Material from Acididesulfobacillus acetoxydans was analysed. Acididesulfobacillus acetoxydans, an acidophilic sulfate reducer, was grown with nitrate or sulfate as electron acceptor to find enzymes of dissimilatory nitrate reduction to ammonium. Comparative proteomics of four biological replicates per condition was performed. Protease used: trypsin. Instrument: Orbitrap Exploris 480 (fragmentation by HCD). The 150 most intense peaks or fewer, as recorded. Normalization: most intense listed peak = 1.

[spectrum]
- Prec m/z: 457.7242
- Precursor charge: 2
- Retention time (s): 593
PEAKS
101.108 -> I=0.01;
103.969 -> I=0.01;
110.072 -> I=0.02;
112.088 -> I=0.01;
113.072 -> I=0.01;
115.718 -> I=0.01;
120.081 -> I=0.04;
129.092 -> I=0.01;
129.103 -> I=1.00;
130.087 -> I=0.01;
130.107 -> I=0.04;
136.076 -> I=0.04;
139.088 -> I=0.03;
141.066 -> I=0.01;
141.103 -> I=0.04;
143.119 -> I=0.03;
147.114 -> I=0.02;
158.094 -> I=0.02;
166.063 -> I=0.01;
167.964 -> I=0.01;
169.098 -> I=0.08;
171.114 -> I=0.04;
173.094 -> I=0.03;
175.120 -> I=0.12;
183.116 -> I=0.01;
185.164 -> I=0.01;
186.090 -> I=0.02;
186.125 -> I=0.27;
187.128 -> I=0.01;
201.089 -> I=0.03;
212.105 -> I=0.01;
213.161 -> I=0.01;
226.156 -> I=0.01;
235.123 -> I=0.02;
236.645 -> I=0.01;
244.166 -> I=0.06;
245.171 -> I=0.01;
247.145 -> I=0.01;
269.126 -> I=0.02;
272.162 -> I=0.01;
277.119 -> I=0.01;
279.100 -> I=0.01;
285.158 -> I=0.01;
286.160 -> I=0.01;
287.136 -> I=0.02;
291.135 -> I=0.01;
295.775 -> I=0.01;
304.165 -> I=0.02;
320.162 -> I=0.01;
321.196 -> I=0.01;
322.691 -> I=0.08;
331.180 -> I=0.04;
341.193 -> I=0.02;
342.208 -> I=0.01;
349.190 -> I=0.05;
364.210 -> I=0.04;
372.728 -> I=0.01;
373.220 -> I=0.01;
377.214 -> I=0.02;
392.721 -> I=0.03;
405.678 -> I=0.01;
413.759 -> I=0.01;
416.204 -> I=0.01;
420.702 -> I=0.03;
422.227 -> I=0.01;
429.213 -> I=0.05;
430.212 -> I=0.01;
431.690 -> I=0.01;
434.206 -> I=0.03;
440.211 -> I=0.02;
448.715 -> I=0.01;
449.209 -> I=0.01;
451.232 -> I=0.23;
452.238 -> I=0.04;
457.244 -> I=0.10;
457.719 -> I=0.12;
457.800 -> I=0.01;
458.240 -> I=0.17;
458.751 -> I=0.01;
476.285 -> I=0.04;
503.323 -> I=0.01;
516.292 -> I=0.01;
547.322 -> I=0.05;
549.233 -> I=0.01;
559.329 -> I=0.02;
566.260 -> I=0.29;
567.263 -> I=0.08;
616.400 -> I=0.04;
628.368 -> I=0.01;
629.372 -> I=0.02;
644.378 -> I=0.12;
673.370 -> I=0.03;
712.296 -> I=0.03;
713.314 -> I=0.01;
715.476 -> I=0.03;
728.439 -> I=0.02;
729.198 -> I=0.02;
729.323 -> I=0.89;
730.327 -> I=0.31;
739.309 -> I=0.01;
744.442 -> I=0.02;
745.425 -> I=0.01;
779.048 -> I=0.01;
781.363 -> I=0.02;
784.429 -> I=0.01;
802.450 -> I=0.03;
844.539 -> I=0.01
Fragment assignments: y1 +R at 175.120, y2 +E at 304.165, y3 +F at 451.232, y4 +D at 566.260, y5 +Y at 729.323, y6²⁺ +K at 429.213, b2 +GK at 186.125, b3 +Y at 349.190, y1-NH3 at 158.094, y2-NH3 at 287.136, y3-NH3 at 434.206, y4-NH3 at 549.233, y5-NH3 at 712.296, y6-NH3²⁺ at 420.702, b2-NH3 at 169.098, b3-H2O at 331.180, a3 at 321.196, precursor-H2O²⁺ at 448.715, precursor-NH3²⁺ at 449.209, internal-FE at 277.119, internal-YD at 279.100, immonium K at 101.108, immonium R-NH3 at 112.088, immonium F at 120.081, immonium Y at 136.076, b2 iso1 at 187.128, y3 iso1 at 452.238, y4 iso1 at 567.263, y5 iso1 at 730.327
Hits:
1. GKYDFER	confident
Modified residues: none
Calculated monoisotopic mass: 913.4294 Da
Mass error: +4.9 ppm
Intensity explained: 49%
Cleavages seen: 6 of 6
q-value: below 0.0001
From protein: Amidophosphoribosyltransferase (purF, A0A8S0X4Q0)
Measured neutral mass: 913.434 Da
Order not shown by the fragments: none
Likely also present: LGTPAVTTR, 2+, precursor 458.27. Ions: b2 at 171.114, b3 at 272.162, y3 at 377.214, y4 at 476.285, y5 at 547.322, y6 at 644.378, y7 at 745.425, y8 at 802.450